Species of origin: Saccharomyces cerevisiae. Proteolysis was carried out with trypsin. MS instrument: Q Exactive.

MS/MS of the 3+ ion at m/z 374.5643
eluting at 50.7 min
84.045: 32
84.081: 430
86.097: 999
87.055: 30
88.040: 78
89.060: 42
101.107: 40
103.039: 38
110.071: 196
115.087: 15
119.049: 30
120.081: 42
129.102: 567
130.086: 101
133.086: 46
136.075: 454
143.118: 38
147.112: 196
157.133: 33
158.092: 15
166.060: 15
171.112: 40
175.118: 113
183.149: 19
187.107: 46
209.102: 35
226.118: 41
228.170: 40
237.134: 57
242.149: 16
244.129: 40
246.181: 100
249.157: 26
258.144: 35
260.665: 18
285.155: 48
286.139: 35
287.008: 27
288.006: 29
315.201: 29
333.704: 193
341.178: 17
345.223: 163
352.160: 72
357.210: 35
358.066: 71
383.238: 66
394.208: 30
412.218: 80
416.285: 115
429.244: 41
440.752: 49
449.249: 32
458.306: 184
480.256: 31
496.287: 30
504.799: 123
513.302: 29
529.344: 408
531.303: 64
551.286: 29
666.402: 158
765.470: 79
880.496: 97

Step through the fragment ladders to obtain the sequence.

The precursor sits at m/z 374.5643 with charge 3+, so the neutral mass is 1120.671 Da.

y series, C-terminal residue first, counted from water plus a proton (19.018):
y1 175.118: +156.100 = R
y3 345.223: +170.105 = possibly A + V, or G + L/I
y4 458.306: +113.083 = L/I
y5 529.344: +71.038 = A
y6 666.402: +137.058 = H
y7 765.470: +99.068 = V
y8 880.496: +115.026 = D
Remaining mass between the last y ion and MH+: 241.18 = possibly K + L/I

From these steps alone: [241.18 Da]DVHAL[170.105 Da]R. I and L are not distinguished.

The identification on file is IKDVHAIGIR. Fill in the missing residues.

IK accounts for the 241.18 gap (calc. 241.179).
GI accounts for the 170.105 gap (calc. 170.106).
Peptide mass: 1120.672 Da (calculated).

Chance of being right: 99%
Marked peaks: immonium K-NH3 (84.08), immonium L/I (86.10), immonium D (88.04), immonium K (101.11), immonium H (110.07), IG-CO internal (143.12), y1-NH3+ (158.09), IG internal (171.11), y1+ (175.12), HA internal (209.10), VH internal (237.13), AIG internal (242.15), KD internal (244.13), y6++ (333.70), y3+ (345.22), DVH internal (352.16), b3+ (357.21), y7++ (383.24), y8++ (440.75), y4+ (458.31), KDVH internal (480.26), y9-NH3++ (496.29), y9++ (504.80), y5+ (529.34), y6+ (666.40), y7+ (765.47), y8+ (880.50)